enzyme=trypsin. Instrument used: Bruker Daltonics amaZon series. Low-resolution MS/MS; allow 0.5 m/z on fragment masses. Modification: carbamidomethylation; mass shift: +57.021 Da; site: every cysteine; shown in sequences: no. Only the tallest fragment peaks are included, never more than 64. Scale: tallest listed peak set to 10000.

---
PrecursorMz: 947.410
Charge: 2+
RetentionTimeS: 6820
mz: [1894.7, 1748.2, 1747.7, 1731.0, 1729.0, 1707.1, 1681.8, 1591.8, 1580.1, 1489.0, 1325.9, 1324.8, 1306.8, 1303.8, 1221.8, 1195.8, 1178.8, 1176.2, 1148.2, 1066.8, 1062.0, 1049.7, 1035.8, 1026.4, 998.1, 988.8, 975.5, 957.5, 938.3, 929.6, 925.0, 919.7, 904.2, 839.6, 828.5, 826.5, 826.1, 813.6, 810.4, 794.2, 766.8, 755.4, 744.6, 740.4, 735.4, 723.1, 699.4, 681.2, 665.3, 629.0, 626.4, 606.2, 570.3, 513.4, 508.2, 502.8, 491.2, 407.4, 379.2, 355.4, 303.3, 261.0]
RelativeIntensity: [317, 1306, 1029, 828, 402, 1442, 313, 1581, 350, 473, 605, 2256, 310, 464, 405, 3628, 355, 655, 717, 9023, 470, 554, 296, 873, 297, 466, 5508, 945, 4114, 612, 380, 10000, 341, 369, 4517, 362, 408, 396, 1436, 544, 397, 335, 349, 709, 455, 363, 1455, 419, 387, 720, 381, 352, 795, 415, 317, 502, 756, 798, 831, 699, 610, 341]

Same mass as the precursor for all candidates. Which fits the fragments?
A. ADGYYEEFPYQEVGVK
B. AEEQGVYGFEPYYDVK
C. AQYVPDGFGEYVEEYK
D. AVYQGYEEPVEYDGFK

A, that is, ADGYYEEFPYQEVGVK. Matched b and y ions stand at 14 for A, 1 for B, 3 for C and 2 for D.

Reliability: secure, 99%
Peak labels:
303.3	y3+
379.2	a4+
407.4	b4+
513.4	y5-H2O+
570.3	b5+
699.4	b6+
744.6	y12++
810.4	b7-H2O+
826.1	y13++
828.5	b7+
919.7	y8+
938.3	precursor-H2O++
957.5	b8-H2O+
975.5	b8+
1049.7	y9-NH3+
1066.8	y9+
1178.8	y10-NH3+
1195.8	y10+
1306.8	y11-H2O+
1324.8	y11+
1325.9	y11+ iso1
1591.8	b13+
1731.0	b15-NH3+
1747.7	b15+